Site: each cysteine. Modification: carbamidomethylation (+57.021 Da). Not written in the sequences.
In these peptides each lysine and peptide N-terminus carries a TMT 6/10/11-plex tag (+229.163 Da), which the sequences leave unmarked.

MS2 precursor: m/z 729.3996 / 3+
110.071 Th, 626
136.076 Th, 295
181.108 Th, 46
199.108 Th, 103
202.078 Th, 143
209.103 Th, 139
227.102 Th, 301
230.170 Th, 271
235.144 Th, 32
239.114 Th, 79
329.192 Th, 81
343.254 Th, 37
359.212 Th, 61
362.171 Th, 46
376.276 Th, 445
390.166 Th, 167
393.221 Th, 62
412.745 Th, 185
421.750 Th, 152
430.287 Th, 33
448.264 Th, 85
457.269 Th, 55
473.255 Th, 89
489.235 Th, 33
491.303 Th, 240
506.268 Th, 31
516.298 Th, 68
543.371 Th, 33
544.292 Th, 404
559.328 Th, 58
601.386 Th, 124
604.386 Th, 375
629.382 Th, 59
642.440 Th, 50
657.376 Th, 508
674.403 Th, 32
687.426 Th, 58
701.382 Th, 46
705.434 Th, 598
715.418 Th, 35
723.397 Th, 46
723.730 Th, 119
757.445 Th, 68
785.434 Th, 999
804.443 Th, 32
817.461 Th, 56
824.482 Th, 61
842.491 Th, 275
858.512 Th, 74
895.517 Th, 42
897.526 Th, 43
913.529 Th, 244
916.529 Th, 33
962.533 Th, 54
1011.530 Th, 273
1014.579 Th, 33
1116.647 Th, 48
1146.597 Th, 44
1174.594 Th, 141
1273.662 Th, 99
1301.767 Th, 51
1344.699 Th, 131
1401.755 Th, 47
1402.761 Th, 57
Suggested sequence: ENAIQPEYVAHTLDK - 99%
Theoretical neutral mass: 2185.1785 Da; Error: -0.7 ppm; Matched intensity: 87%; Backbone bonds with an ion: 13 of 14; Measured neutral mass: 2185.177 Da; Order taken from the database: P6-E7
Marked peaks: 785.43 -> b5, 110.07 -> immonium H, 705.43 -> y4, 657.38 -> b4, 376.28 -> y1, 544.29 -> b3, 604.39 -> y3, 227.10 -> int. PE, 136.08 -> immonium Y, 842.49 -> y5, 1011.53 -> b7, 230.17 -> whole tag, 913.53 -> y6, 491.30 -> y2, 412.75 -> y5-H2O(2+), 390.17 -> int. PEY, 421.75 -> y5(2+), 1174.59 -> b8, 209.10 -> int. AH, 1344.70 -> b10, 723.73 -> p-NH3(3+), 199.11 -> int. PE-CO, 1273.66 -> b9, 473.26 -> b2, 448.26 -> y6-H2O(2+), 239.11 -> int. HT, 516.30 -> a3, 757.45 -> a5, 359.21 -> b1, 824.48 -> y5-H2O, 629.38 -> a4, 687.43 -> y4-H2O, 1402.76 -> y10 M+1, 457.27 -> y6(2+), 1401.76 -> y10, 701.38 -> y10(2+), 181.11 -> int. AH-CO, 723.40 -> p-H2O(3+), 1146.60 -> a8, 895.52 -> y6-H2O, 489.24 -> int. PEYV

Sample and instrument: organism=Chryseobacterium sp. P567. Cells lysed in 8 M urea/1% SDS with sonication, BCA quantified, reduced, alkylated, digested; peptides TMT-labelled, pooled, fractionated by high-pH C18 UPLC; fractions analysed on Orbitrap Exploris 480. Experimental condition: strain: WX1; material: cells; time: 24 h; medium: doxycycline degradation medium. The proteins had been digested by trypsin. Tandem mass spectra were obtained on Orbitrap Exploris 480 by means of HCD fragmentation.